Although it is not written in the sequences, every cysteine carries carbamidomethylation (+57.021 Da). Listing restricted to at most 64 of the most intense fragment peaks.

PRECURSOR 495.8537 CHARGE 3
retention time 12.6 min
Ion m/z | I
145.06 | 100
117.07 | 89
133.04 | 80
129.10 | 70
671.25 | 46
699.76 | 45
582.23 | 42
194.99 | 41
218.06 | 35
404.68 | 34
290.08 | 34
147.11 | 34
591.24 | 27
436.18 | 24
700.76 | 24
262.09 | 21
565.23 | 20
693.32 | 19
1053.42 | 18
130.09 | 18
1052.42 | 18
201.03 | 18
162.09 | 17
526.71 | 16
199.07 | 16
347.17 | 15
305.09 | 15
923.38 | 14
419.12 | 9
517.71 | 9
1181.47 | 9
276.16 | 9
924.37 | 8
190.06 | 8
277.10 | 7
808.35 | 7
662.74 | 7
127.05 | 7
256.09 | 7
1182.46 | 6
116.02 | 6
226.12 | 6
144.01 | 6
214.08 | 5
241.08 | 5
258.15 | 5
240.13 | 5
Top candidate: SGCEEDDKECEK - 99%
PTMs: only the fixed ones; Theoretical neutral mass: 1484.5395 Da; Share of listed intensity explained: 84%; Bonds covered: 11 of 11; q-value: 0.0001; Source protein: Uncharacterized protein (THAPS_25387, B5YLZ3); Measured neutral mass: 1484.539 Da; Order not fixed by the main ion series: none
Annotated peaks: 117.07 a2, 127.05 b2-H2O, 129.10 y1-H2O, 130.09 y1-NH3, 133.04 immonium C(cam), 145.06 b2, 147.11 y1, 190.06 internal-GC-CO, 218.06 internal-GC, 258.15 y2-H2O, 262.09 internal-CE-CO, 276.16 y2, 277.10 a3, 290.08 internal-CE, 305.09 b3, 347.17 y5^2, 404.68 y6^2, 419.12 internal-CEE, 436.18 y3, 517.71 y8-H2O^2, 526.71 y8^2, 565.23 y4, 582.23 y9-H2O^2, 591.24 y9^2, 662.74 y10-NH3^2, 671.25 y10^2, 693.32 y5, 699.76 y11^2, 808.35 y6, 923.38 y7, 1052.42 y8, 1053.42 y8 isotope, 1181.47 y9

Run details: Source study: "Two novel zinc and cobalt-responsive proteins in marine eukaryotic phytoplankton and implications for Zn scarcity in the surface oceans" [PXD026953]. Enzyme: trypsin. Instrument used: Q Exactive.